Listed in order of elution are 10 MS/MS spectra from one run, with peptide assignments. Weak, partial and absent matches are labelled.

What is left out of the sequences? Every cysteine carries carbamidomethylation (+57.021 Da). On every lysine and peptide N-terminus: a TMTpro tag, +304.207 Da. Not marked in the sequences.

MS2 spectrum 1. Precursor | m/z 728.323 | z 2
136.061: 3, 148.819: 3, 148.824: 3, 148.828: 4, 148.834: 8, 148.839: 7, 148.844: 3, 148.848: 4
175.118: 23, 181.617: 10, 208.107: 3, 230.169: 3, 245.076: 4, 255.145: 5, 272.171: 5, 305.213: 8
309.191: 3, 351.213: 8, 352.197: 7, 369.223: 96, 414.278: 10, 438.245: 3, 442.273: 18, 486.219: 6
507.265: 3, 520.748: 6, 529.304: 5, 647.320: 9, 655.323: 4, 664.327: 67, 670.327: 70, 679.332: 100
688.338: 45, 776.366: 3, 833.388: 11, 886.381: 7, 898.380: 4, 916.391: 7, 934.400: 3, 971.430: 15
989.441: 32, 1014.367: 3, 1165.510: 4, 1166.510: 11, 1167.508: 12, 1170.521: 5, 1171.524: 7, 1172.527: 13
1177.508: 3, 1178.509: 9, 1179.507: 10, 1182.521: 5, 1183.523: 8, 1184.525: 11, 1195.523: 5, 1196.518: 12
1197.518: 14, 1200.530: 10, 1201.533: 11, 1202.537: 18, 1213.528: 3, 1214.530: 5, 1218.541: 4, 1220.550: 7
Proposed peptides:
- HSCSGSS(+79.97)PPR, firm, 98%
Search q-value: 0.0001
Order not fixed by the main ion series: C3-S4, S6-S7
Marked peaks:
175.118,y1+
255.145,y2-NH3+
272.171,y2+
305.213,whole tag
351.213,y3-H2O+
352.197,y3-NH3+
369.223,y3+
414.278,a1+
438.245,y4-H3PO4+
442.273,b1+
529.304,b2+
679.332,precursor-H3PO4++
776.366,b4+
833.388,b5+
916.391,y9-H3PO4+
989.441,b7-H3PO4+
1014.367,y9+

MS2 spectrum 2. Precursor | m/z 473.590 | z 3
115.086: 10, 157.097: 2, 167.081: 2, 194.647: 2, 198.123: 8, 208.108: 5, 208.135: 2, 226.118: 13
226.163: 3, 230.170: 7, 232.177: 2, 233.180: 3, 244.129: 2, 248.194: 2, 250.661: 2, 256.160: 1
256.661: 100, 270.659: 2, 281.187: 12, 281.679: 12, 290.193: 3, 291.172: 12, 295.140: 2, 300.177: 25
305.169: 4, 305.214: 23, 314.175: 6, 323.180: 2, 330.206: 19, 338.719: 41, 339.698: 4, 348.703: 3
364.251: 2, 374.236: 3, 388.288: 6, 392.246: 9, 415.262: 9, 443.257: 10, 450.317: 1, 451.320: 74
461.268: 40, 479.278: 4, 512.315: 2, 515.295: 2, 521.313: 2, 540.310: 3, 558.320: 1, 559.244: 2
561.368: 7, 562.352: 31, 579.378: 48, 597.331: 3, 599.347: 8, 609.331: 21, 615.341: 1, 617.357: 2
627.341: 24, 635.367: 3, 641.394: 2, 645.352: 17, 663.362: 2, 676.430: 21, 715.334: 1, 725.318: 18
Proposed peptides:
- SS(+79.97)PSPQK, firm, 98%
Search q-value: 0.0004
Order not fixed by the main ion series: P3-S4
Marked peaks:
198.123,int PQ-CO
226.118,int PQ
226.163,y1++
281.679,y2-NH3++
290.193,y2++
305.214,whole tag
330.206,y3-NH3++
338.719,y3++
364.251,a1+
392.246,b1+
451.320,y1+
461.268,b2-H3PO4+
558.320,b3-H3PO4+
559.244,b2+
561.368,y2-H2O+
562.352,y2-NH3+
579.378,y2+
645.352,b4-H3PO4+
676.430,y3+
725.318,b4-H2O+

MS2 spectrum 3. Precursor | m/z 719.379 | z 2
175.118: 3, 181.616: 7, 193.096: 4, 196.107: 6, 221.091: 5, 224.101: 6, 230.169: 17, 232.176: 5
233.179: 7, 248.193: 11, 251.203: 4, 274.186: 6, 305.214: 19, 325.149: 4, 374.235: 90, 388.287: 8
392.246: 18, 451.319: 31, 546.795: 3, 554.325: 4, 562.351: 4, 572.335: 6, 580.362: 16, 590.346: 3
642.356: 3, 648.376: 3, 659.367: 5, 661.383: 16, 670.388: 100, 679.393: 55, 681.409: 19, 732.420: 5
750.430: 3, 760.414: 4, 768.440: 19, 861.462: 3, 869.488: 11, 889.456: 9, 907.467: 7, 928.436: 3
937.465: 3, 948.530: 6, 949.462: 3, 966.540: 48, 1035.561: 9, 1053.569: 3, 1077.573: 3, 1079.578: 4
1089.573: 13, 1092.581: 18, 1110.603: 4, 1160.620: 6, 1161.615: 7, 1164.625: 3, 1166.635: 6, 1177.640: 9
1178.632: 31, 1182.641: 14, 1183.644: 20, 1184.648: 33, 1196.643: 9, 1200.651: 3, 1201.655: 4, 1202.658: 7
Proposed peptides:
- S(+79.97)PTSTEK, firm, 98%
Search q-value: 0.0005
Order not fixed by the main ion series: none
Marked peaks:
305.214,whole tag
451.319,y1+
562.351,y2-H2O+
572.335,b3-H3PO4+
580.362,y2+
659.367,b4-H3PO4+
670.388,precursor-H3PO4++
681.409,y3+
750.430,y4-H2O+
760.414,b5-H3PO4+
768.440,y4+
869.488,y5+
889.456,b6-H3PO4+
948.530,y6-H2O+
966.540,y6+

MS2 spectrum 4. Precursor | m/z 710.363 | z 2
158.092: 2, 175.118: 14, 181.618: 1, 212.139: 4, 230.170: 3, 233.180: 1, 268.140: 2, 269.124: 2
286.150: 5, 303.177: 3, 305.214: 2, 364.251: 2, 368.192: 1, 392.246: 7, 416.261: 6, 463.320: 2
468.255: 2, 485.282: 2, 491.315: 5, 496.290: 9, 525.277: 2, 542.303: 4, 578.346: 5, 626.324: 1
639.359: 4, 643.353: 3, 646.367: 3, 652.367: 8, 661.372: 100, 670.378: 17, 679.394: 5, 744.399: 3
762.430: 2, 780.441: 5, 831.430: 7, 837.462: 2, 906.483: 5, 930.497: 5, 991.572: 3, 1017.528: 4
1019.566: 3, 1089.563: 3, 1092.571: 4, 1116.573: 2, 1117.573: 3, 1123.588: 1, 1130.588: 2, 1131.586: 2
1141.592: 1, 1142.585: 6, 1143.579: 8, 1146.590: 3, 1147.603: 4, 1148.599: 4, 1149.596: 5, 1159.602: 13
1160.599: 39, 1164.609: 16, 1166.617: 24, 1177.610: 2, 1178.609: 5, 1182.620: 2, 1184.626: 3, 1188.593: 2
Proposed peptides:
- SVSTTGS(+79.97)LQR, firm, 99%
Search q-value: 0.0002
Order not fixed by the main ion series: none
Marked peaks:
158.092,y1-NH3+
175.118,y1+
286.150,y2-NH3+
303.177,y2+
305.214,whole tag
364.251,a1+
392.246,b1+
416.261,y3+
463.320,a2+
485.282,y4-H3PO4+
491.315,b2+
542.303,y5-H3PO4+
578.346,b3+
643.353,y6-H3PO4+
661.372,precursor-H3PO4++
679.394,b4+
744.399,y7-H3PO4+
762.430,b5-H2O+
780.441,b5+
831.430,y8-H3PO4+
837.462,b6+
906.483,b7-H3PO4+
930.497,y9-H3PO4+
1019.566,b8-H3PO4+

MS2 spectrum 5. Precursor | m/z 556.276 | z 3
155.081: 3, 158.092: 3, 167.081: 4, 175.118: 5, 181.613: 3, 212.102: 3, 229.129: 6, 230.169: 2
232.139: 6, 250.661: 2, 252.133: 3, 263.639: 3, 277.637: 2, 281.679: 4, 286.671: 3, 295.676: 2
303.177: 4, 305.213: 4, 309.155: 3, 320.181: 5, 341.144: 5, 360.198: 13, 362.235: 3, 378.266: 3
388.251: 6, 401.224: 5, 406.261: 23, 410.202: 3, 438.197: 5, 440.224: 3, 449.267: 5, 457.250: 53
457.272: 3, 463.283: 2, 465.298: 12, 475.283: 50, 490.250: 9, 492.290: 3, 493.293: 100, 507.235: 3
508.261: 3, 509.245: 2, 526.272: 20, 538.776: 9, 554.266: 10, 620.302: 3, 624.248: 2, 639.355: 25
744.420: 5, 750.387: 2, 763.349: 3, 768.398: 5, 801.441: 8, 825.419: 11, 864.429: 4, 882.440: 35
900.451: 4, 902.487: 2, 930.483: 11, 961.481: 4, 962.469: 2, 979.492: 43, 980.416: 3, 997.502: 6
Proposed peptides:
- TSPPGGELS(+79.97)PGAGR, firm, 99%
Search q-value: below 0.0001
Order not fixed by the main ion series: none
Marked peaks:
155.081,int PG
158.092,y1-NH3+
175.118,y1+
212.102,int PGG
229.129,y5++
232.139,y2+
252.133,int PPG
263.639,y6-H3PO4++
303.177,y3+
305.213,whole tag
309.155,int PPGG
320.181,y7-H3PO4++
341.144,int PGGE
360.198,y4+
378.266,a1+
406.261,b1+
438.197,int PPGGE
440.224,y5-NH3+
457.250,y5+
465.298,a2+
475.283,b2-H2O+
490.250,y11-H3PO4++
493.293,b2+
526.272,y6-H3PO4+
538.776,y12-H3PO4++
624.248,y6+
639.355,y7-H3PO4+
744.420,b5+
768.398,y8-H3PO4+
801.441,b6+
825.419,y9-H3PO4+
882.440,y10-H3PO4+
902.487,a7+
930.483,b7+
979.492,y11-H3PO4+
980.416,y10+

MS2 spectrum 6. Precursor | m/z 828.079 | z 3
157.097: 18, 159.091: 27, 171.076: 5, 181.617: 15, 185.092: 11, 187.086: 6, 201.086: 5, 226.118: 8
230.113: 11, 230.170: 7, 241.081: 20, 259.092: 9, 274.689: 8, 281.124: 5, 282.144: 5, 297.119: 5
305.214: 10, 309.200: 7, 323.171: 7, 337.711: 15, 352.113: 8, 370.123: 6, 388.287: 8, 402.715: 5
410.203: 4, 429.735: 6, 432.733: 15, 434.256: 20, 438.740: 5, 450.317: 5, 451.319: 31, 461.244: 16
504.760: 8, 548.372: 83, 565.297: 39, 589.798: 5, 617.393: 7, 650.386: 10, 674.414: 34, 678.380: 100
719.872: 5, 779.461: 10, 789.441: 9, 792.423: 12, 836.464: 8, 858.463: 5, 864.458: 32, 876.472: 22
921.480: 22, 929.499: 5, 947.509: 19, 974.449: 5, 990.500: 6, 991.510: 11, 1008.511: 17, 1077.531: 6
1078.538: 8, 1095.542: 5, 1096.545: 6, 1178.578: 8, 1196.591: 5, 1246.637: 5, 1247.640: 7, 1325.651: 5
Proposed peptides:
- EMLWGSSTQLASDGS(+79.97)PK, firm, 99%
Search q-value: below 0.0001
Order not fixed by the main ion series: Q9-A11, S12-S15
Marked peaks:
159.091,imm(W)
230.113,int TQ
274.689,y2++
305.214,whole tag
309.200,y3-H3PO4++
337.711,y4-H3PO4++
434.256,b1+
438.740,y6-H3PO4++
451.319,y1+
548.372,y2+
565.297,b2+
617.393,y3-H3PO4+
650.386,a3+
674.414,y4-H3PO4+
678.380,b3+
789.441,y5-H3PO4+
836.464,a4+
864.458,b4+
876.472,y6-H3PO4+
921.480,b5+
947.509,y7-H3PO4+
974.449,y6+
990.500,b6-H2O+
1008.511,b6+
1077.531,b7-H2O+
1095.542,b7+
1096.545,b7+ M+1
1178.578,b8-H2O+
1196.591,b8+

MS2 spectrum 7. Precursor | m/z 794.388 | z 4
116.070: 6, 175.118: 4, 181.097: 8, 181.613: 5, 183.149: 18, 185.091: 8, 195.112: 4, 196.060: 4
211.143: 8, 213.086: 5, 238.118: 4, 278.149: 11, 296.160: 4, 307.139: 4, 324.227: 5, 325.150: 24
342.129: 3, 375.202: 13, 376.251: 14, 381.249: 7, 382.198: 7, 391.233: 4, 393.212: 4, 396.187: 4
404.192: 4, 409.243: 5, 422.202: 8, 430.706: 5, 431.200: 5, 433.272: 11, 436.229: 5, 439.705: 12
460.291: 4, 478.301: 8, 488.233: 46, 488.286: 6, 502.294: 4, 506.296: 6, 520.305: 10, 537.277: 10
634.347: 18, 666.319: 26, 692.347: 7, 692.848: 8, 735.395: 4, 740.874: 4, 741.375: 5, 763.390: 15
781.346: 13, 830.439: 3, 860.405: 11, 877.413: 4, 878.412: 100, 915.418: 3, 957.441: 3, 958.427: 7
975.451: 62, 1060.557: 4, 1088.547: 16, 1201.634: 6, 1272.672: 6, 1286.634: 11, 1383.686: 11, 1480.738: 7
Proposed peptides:
- AGSNEDPILAPSGT(+79.97)PPPTIPPDETFGGR, tentative, 60%
- AGSNEDPILAPS(+79.97)GTPPPTIPPDETFGGR, tentative, 40%
Marked peaks (first sequence):
175.118,y1+
183.149,int PI-CO
185.091,int PS
195.112,int PP
211.143,int PI
213.086,int DP
278.149,int PPT-H2O
296.160,int PPT
324.227,int PIL
325.150,y6-NH3++
342.129,int EDP
376.251,b1+
393.212,int PPPT
409.243,int PPTI
433.272,b2+
436.229,y4+
439.705,y8++
488.233,y9++
502.294,b3-H2O+
506.296,int PPPTI
520.305,b3+
537.277,y5+
634.347,b4+
666.319,y6+
692.347,y13++
692.848,y13++ M+1
735.395,a5+
740.874,y14++
741.375,y14++ M+1
763.390,b5+
781.346,y7+
860.405,b6-H2O+
878.412,b6+
1060.557,a8+
1088.547,b8+
1201.634,b9+
1272.672,b10+
1286.634,y12+
1383.686,y13+
1480.738,y14+

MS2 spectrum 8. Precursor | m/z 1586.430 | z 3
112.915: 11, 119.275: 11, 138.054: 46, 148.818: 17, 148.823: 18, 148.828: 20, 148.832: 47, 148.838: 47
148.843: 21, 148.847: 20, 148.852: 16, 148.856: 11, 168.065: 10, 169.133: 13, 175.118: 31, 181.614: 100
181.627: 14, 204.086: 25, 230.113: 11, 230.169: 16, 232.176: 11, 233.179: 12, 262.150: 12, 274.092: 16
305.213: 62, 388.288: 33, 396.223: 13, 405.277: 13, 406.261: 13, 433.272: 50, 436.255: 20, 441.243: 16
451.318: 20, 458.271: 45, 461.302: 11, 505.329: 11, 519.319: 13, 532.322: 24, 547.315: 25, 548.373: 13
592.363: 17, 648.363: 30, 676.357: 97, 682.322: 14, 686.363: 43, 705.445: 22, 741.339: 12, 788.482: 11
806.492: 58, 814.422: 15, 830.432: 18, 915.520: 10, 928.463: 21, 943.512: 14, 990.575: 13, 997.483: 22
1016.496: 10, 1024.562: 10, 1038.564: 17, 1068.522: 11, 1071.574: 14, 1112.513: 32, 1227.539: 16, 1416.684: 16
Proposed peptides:
- QNEPGLQTEDVQKPPLQMDNSVFLDDDS(+79.97)NQPMPVSR, good, 90%
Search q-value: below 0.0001
Order not fixed by the main ion series: P4-G5, T8-D10, V11-K13, P14-S28, P31-M32, P33-V34
Marked peaks:
175.118,y1+
262.150,y2+
305.213,whole tag
396.223,int PGLQ
405.277,a1+
433.272,b1+
436.255,int PPLQ
441.243,y4-NH3+
458.271,y4+
519.319,a2+
547.315,b2+
648.363,a3+
676.357,b3+
682.322,int PPLQMD
686.363,y6+
814.422,y7+
830.432,b5+
915.520,a6+
928.463,y8+
943.512,b6+
997.483,y9-H3PO4+
1038.564,b13++
1071.574,b7+
1112.513,y10-H3PO4+
1227.539,y11-H3PO4+
1416.684,b10+

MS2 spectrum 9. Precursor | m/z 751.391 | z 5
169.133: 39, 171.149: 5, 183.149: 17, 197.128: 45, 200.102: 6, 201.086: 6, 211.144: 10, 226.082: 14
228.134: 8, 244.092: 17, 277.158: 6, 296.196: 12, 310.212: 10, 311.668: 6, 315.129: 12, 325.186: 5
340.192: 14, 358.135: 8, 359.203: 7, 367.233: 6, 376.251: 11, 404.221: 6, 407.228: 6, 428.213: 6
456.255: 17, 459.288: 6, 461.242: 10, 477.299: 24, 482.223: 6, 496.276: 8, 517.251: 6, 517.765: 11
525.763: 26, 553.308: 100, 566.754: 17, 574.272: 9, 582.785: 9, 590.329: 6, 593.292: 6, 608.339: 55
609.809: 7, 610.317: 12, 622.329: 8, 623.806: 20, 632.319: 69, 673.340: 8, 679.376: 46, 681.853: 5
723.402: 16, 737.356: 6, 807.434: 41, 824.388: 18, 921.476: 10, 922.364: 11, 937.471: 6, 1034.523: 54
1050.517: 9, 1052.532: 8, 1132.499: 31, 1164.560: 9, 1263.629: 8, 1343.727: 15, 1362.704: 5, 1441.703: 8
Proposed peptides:
- ATMAQNENVVVQPVVAENIPVIPLSDS(+79.97)PPPSR, firm, 99%
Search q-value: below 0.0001
Order not fixed by the main ion series: V11-I19, P20-I22, P23-L24, S25-S27, P30-R32
Marked peaks:
169.133,int PV-CO
183.149,int IP-CO
197.128,int PV
200.102,int AQ
201.086,int AE
211.144,int IP
226.082,int NE-H2O
228.134,int VQ
244.092,int NE
277.158,y5++
296.196,int PVV
310.212,int IPV
311.668,y6-H3PO4++
315.129,int AEN
325.186,int VQP
358.135,int NEN
359.203,y3+
367.233,int PVVA
376.251,b1+
428.213,int AENI
456.255,y4+
459.288,b2-H2O+
477.299,b2+
496.276,int PVVAE
517.765,y10-H3PO4++
553.308,y5+
566.754,y10++
590.329,b3-H2O+
608.339,b3+
610.317,int PVVAEN
622.329,y6-H3PO4+
679.376,b4+
737.356,y7-H3PO4+
807.434,b5+
824.388,y8-H3PO4+
921.476,b6+
922.364,y8+
937.471,y9-H3PO4+
1034.523,y10-H3PO4+
1050.517,b7+
1132.499,y10+
1164.560,b8+
1263.629,b9+
1343.727,y13-H3PO4+
1362.704,b10+
1441.703,y13+

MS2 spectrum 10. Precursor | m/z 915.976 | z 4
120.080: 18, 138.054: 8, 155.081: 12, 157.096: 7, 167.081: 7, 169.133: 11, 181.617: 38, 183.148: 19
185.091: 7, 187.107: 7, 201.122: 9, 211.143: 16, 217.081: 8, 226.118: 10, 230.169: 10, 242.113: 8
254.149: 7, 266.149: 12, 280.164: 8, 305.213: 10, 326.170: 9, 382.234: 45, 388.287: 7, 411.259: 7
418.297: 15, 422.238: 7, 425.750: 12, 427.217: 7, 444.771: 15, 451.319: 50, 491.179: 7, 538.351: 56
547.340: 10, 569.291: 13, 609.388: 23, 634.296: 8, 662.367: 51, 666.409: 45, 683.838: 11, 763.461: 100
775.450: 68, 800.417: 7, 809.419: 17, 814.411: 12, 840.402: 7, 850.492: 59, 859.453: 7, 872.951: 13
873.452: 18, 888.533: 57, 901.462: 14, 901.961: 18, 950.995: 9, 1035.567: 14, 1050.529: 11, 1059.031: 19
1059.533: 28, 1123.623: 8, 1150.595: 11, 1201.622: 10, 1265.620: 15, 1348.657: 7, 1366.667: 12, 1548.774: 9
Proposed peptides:
- LEDILM(+15.99)DDTLS(+79.97)PVGVTDPLLSSVSPGASK, firm, 99%
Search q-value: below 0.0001
Order not fixed by the main ion series: L10-L20, S21-V23
Marked peaks:
155.081,int PG
157.096,int VG
167.081,int SP-H2O
183.148,int PL-CO
185.091,int SP
187.107,int SV
201.122,int VT
211.143,int PL
217.081,int DT
226.118,int PGA
242.113,int SPG
254.149,int PVG
305.213,whole tag
326.170,int DPL
382.234,y5++
411.259,int PLLS
418.297,b1+
425.750,y6++
427.217,int TDPL
451.319,y1+
491.179,int LM(+15.99)DD
538.351,y2+
547.340,b2+
569.291,int PVGVTD
609.388,y3+
662.367,b3+
666.409,y4+
763.461,y5+
775.450,b4+
850.492,y6+
888.533,b5+
1035.567,b6+
1123.623,y9+
1150.595,b7+
1201.622,b8-CH4SO+
1265.620,b8+
1348.657,b9-H2O+
1366.667,b9+
1548.774,b11-H3PO4+

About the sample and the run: The sample under study is from Homo sapiens. Experimental condition: strain: RPE1; material: cells; tmt mix: wild type and Cdh1 mutant, barasertib and untreated. The sample was digested using trypsin. Fragment spectra were generated by HCD and measured on Orbitrap Eclipse.